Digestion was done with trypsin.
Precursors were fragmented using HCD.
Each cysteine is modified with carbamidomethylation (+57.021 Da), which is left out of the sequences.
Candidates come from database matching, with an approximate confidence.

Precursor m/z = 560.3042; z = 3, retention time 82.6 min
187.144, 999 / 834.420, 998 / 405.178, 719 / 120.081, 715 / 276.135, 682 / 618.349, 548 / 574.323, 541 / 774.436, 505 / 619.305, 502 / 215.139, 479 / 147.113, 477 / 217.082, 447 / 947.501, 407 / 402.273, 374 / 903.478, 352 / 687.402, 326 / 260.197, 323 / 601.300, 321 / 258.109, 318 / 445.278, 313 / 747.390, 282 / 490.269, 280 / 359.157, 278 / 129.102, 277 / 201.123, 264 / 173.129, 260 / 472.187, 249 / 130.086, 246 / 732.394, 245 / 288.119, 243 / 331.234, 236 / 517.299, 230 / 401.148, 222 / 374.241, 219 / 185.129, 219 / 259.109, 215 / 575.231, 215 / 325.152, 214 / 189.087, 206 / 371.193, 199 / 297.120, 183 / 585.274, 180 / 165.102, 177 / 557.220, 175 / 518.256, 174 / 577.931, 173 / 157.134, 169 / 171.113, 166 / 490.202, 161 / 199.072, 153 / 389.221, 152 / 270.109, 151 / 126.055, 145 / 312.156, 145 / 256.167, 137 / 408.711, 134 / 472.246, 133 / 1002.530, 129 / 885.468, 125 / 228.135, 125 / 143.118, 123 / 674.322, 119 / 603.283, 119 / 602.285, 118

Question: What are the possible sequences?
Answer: TIFQEIISETDAAIK (prob. 0.99)

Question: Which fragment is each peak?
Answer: 120.081 Imm-F; 129.102 y1-H2O; 130.086 y1-NH3; 147.113 y1; 157.134 internal AI-CO; 173.129 internal IS-CO; 185.129 internal AI; 187.144 a2; 201.123 internal IS; 215.139 b2; 256.167 internal AAI; 258.109 internal QE; 260.197 y2; 276.135 internal FQ; 331.234 y3; 359.157 internal TDAA; 371.193 internal QEI; 389.221 internal IFQ; 402.273 y4; 405.178 internal FQE; 408.711 y8-H2O++; 490.269 b4; 517.299 y5; 601.300 b5-H2O; 602.285 b5-NH3; 618.349 y6; 619.305 b5; 732.394 b6; 747.390 y7; 834.420 y8; 947.501 y9
Looks chimeric with: ESAMALAVESLEANLK/3 at m/z 559.29, with 217.082 b2; 288.119 b3; 374.241 y3; 445.278 y4; 574.323 y5; 603.283 b6; 674.322 b7; 687.402 y6; 774.436 y7; 903.478 y8